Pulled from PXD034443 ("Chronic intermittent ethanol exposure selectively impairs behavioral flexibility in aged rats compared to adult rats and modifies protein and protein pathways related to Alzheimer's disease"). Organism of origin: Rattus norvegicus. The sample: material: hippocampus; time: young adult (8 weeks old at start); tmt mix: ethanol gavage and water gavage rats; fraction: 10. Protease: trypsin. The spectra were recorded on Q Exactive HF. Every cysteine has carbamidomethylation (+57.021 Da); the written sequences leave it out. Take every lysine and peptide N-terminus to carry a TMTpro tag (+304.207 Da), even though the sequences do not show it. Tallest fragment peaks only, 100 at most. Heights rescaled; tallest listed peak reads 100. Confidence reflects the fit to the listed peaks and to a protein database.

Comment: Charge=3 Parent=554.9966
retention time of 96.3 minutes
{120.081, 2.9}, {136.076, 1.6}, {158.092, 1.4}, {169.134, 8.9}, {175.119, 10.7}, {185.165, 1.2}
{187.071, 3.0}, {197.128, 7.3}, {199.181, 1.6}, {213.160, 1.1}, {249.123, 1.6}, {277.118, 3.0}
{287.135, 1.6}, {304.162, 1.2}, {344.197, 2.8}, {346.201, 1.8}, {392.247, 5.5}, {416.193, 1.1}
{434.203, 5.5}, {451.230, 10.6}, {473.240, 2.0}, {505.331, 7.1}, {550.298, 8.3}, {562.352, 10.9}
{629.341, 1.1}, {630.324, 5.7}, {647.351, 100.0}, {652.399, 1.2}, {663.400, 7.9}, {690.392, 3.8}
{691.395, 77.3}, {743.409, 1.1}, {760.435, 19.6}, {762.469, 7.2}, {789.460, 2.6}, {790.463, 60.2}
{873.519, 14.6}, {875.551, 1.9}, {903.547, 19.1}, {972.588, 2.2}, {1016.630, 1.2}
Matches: {"SLGEVLLPVFER": "99%"}
Mods: only the fixed ones | Chemical formula: C71[13C]7H128N16[15N]2O21 | Theoretical neutral mass: 1661.9677 Da | Precursor mass error: +0.2 ppm | Matched intensity: 97% | Cleavages seen: 11 of 11 | Protein match: Pleckstrin homology domain-containing family G member 5 (Plekhg5, Q6RFZ7) | Residues: 135-146 | Observed mass: 1661.968 Da
Assignments: y(1) (175.119), y(2) (304.162), y(3) (451.230), y(4) (550.298), y(5) (647.351), y(6) (760.435), y(7) (873.519), y(8) (972.588), b(1) (392.247), b(2) (505.331), b(3) (562.352), b(4) (691.395), b(5) (790.463), b(6) (903.547), b(7) (1016.630), y(1)-NH3 (158.092), y(2)-NH3 (287.135), y(3)-NH3 (434.203), y(5)-H2O (629.341), y(5)-NH3 (630.324), y(6)-NH3 (743.409), a(4) (663.400), a(5) (762.469), a(6) (875.551), int PV-CO (169.134), int VL-CO (185.165), int GE (187.071), int PV (197.128), int VL (213.160), int FE-CO (249.123), int FE (277.118), int PVF (344.197), int PVFE (473.240), immonium F (120.081)